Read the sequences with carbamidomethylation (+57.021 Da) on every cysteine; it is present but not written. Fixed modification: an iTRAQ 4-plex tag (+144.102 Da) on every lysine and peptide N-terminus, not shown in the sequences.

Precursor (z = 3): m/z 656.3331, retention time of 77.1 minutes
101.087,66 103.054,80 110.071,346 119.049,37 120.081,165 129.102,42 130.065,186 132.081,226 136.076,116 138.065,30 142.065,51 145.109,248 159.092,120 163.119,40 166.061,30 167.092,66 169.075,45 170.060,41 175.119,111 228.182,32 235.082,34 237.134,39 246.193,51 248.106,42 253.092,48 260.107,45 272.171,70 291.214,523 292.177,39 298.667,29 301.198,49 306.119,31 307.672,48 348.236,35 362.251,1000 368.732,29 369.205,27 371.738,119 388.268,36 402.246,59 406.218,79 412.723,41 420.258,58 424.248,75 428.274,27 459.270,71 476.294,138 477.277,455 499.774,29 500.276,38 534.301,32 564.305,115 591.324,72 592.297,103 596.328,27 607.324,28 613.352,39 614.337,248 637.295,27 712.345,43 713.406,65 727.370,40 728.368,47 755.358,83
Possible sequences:
1. FNWYVDGVEVHN[+0.9840]AK: 95%
Elemental formula: C86[13C]6H131N21[15N]2O25; Calculated mass: 1965.9828 Da; Mass error: -2.7 ppm; Bond coverage: 10 of 13; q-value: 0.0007; Measured neutral mass: 1965.977 Da; Stretches of unproven order: V5-D6, G7-E9
Peak identities: 291.214 is y1, 362.251 is y2, 477.277 is y3, 614.337 is y4, 307.672 is y4(2+), 713.406 is y5, 499.774 is y8(2+), 292.177 is b1, 406.218 is b2, 592.297 is b3, 755.358 is b4, 459.270 is y3-H2O, 596.328 is y4-H2O, 412.723 is y6-H2O(2+), 564.305 is a3, 727.370 is a4, 237.134 is internal-VH, 253.092 is internal-HN[+0.9840], 110.071 is H immonium, 120.081 is F immonium, 136.076 is Y immonium, 159.092 is W immonium, 145.109 is whole tag

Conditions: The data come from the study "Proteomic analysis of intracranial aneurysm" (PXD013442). The biological source of the sample is Homo sapiens. Conditions of this sample: material: brain vessel tissue; groups in itraq mix: control and three intracranial aneurysm subgroups (pooled). Proteolysis: trypsin. Recorded with HCD fragmentation (instrument: LTQ Orbitrap).